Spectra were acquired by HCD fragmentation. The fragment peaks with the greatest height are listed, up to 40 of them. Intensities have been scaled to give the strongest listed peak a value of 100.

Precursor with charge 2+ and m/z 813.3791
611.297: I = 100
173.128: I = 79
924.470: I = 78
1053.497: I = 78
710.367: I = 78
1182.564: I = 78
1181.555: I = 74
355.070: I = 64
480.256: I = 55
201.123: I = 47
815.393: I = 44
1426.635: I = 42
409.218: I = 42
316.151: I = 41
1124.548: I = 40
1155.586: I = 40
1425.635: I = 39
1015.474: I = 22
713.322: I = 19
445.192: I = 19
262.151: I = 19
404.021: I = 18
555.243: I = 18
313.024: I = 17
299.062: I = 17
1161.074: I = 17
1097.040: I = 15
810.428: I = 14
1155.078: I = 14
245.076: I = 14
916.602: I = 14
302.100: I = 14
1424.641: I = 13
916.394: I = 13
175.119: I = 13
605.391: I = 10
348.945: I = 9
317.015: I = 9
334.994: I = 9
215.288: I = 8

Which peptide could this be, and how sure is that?
1. SIDQ(+0.98)GAEDVVMAFSR (99%)

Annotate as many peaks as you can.
173.128 = a2+, 175.119 = y1+, 201.123 = b2+, 245.076 = int(DQ(+0.98)), 262.151 = y2+, 302.100 = int(DQ(+0.98)G), 316.151 = b3+, 409.218 = y3+, 445.192 = b4+, 480.256 = y4+, 555.243 = b6-H2O+, 611.297 = y5+, 710.367 = y6+, 713.322 = y13++, 916.394 = b9+, 924.470 = y8+, 1015.474 = b10+, 1053.497 = y9+, 1124.548 = y10+, 1181.555 = y11+, 1182.564 = y11+ iso1, 1425.635 = y13+, 1426.635 = y13+ iso1